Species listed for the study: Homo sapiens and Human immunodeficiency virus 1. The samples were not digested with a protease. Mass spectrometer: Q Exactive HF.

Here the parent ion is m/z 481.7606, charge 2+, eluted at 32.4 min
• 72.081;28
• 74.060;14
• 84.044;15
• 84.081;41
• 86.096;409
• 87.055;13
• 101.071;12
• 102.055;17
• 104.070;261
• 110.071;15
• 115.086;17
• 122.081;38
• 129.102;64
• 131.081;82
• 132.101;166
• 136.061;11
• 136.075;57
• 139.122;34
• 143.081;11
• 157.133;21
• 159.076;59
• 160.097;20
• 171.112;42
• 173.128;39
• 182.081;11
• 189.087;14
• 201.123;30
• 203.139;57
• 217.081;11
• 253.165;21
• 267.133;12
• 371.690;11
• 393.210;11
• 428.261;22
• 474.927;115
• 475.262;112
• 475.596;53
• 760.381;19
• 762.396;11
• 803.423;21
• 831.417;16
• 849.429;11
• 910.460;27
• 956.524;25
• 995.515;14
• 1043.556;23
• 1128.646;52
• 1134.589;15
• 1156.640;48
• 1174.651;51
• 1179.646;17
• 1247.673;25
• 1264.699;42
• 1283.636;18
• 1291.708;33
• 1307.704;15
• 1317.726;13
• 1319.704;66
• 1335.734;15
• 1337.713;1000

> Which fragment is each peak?
132.101 = y1; 203.139 = y2; 762.396 = y7; 849.429 = y8; 201.123 = b2; 760.381 = b7; 831.417 = b8; 371.690 = b7-H2O++; 173.128 = a2; 803.423 = a8; 84.044 = imm E-H2O; 84.081 = imm K-NH3; 86.096 = imm L/I; 101.071 = imm Q; 102.055 = imm E

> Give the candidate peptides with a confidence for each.
LSKQSESAI
Posterior probability: 95%